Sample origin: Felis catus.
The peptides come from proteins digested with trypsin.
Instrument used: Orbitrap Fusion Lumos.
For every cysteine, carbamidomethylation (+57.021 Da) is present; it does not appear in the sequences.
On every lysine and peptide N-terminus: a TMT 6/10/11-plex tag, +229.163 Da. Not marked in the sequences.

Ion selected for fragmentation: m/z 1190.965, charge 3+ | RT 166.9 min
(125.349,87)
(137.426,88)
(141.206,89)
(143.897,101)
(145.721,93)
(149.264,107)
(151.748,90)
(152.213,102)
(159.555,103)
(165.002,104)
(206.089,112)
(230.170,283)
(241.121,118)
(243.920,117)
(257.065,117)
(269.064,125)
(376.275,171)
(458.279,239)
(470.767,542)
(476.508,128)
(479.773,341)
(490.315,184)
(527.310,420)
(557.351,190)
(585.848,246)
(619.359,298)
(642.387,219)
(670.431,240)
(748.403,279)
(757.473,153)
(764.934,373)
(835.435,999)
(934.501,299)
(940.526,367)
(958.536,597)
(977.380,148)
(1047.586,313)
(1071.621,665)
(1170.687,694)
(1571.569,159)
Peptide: LDVLSNSLVINMLQSSYGTCVLVSEENK
Confidence: confident
Mods: only the fixed ones | Formula: C149[13C]8H262N36[15N]2O51S2 | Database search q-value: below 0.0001 | From protein: Fructose-1,6-bisphosphatase isozyme 2 (FBP2, A0ABI7WG32) | Taxon: Felis catus | Precursor neutral mass: 3569.873 Da | Order taken from the database: L1-D2, S5-S7, I10-V21
Assignments:
(125.349,87) ?
(137.426,88) ?
(141.206,89) ?
(143.897,101) ?
(145.721,93) ?
(149.264,107) ?
(151.748,90) ?
(152.213,102) ?
(159.555,103) ?
(165.002,104) ?
(206.089,112) ?
(230.170,283) whole tag
(241.121,118) ?
(243.920,117) ?
(257.065,117) ?
(269.064,125) ?
(376.275,171) y1
(458.279,239) b2
(470.767,542) ?
(476.508,128) ?
(479.773,341) ?
(490.315,184) y2
(527.310,420) ?
(557.351,190) b3
(585.848,246) ?
(619.359,298) y3
(642.387,219) ?
(670.431,240) b4
(748.403,279) y4
(757.473,153) ?
(764.934,373) ?
(835.435,999) y5
(934.501,299) y6
(940.526,367) b7-H2O
(958.536,597) b7
(977.380,148) ?
(1047.586,313) y7
(1071.621,665) b8
(1170.687,694) b9
(1571.569,159) ?